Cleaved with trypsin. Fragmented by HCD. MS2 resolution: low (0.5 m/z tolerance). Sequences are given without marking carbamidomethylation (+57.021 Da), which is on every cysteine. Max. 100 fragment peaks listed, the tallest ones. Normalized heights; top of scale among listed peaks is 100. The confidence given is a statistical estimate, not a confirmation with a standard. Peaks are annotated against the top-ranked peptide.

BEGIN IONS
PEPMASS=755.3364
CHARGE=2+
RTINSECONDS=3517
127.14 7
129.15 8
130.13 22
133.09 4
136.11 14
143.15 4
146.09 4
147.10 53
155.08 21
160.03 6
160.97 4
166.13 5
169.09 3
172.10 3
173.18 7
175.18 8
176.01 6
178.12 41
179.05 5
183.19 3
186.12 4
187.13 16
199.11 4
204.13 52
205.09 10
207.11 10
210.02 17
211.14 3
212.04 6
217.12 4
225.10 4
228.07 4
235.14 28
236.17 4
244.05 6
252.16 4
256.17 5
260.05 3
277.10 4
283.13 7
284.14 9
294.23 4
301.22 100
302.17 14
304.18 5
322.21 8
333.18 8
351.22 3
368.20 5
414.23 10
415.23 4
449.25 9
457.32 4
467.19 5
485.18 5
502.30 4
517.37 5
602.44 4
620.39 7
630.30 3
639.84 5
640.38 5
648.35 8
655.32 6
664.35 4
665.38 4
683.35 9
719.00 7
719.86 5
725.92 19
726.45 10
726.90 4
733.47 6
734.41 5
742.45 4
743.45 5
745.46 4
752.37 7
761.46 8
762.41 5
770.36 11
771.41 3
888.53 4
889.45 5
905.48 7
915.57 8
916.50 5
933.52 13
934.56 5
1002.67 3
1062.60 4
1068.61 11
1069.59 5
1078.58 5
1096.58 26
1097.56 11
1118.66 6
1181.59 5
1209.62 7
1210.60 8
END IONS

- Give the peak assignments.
  y1 +Q 147.10
y2 +G 204.13
y3 +P 301.22
y4 +L 414.23
b4 449.25
b6 +PH 683.35
b7 +S 770.36
b8 +Y 933.52
b9 +Y 1096.58
b10 +L 1209.62
y1-H2O 129.15
y1-NH3 130.13
y2-H2O 186.12
y3-NH3 284.14
b7-H2O 752.37
b9-H2O 1078.58
a6 655.32
a10 1181.59
b2-H2O or y2-NH3 187.13
imm Y 136.11
y4 iso1 415.23
b7 iso1 771.41
b8 iso1 934.56
b9 iso1 1097.56

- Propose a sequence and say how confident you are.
  1. FGEDPHSYYLPGQ (99%)

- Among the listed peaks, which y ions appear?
  y1, y2, y3 and y4.

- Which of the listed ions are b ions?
  b4, b6, b7, b8, b9 and b10.

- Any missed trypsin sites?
  No missed cleavages.

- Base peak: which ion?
  That's y3 at m/z 301.22, in other words the last 3 residues (PGQ), charge 1+.